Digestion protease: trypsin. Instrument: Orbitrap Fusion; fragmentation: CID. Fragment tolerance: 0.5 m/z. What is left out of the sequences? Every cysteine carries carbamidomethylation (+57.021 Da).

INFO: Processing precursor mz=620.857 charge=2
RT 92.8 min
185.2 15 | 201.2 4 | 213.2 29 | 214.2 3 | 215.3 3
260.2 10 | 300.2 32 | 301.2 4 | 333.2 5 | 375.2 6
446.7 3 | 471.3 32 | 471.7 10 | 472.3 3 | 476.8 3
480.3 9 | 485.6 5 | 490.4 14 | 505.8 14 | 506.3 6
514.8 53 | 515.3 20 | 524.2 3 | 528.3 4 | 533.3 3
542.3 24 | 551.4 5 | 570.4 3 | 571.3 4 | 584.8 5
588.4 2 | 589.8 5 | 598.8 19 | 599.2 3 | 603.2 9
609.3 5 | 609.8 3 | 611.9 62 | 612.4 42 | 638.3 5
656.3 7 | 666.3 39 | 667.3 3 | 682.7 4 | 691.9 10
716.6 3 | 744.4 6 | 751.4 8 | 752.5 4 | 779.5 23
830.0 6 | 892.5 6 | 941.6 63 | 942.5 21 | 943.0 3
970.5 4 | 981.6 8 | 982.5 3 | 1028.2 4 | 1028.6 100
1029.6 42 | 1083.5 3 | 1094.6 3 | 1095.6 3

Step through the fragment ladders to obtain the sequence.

The precursor at m/z 620.857 with charge 2+ has a neutral mass of 1239.699 Da.

y ladder (C-terminus first), start = water + proton (19.018):
y2 260.2: +241.2 = a mass that would fit K/Q + L/I
y3 375.2: +115.0 = D
y4 490.4: +115.2 = D
y5 603.2: +112.8 = L/I
y6 716.6: +113.4 = L/I
y8 941.6: +225.0 = a mass that would fit K/Q + P
y9 1028.6: +87.0 = S
From the final y ion to the full peptide (MH+): 212.1 = a mass that would fit D + P, or L/I + V

For the b series, read from the N-terminus and start from a proton (1.007):
b2 213.2: +212.2 = a mass that would fit D + P, or L/I + V
b3 300.2: +87.0 = S
b? 638.3: +338.1 = an unresolved gap
b? 751.4: +113.1 = L/I
b? 981.6: +230.2 = a mass that would fit D + D, or E + T, or M + V
b? 1094.6: +113.0 = L/I
Interval from the last b ion to the full peptide (MH+ less H2O): 128.1 = K/Q

Reading, N- to C-terminus: <212.2>S<225.0>LLDDL(K/Q) (unresolved stretches are given as masses). L stands for leucine or isoleucine, which have the same mass.

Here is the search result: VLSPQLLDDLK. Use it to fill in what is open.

212.2 = VL (calculated 212.152)
225.0 = PQ (calculated 225.111)
Calculated mass 1239.707 Da; observed 1239.699 Da.

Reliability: 99%
Peaks accounted for:
ion	m/z
y9	1028.6
y8	941.6
prec-H2O++	611.9
y9++	514.8
y9 isotope	1029.6
b3	300.2
y8++	471.3
b2	213.2
y8 isotope	942.5
a2	185.2
y4	490.4
y9-H2O++	505.8
y2	260.2
y5	603.2
b7	751.4
b9	981.6
y3	375.2
b6	638.3
b7 isotope	752.5
y6	716.6
b9 isotope	982.5
b10	1094.6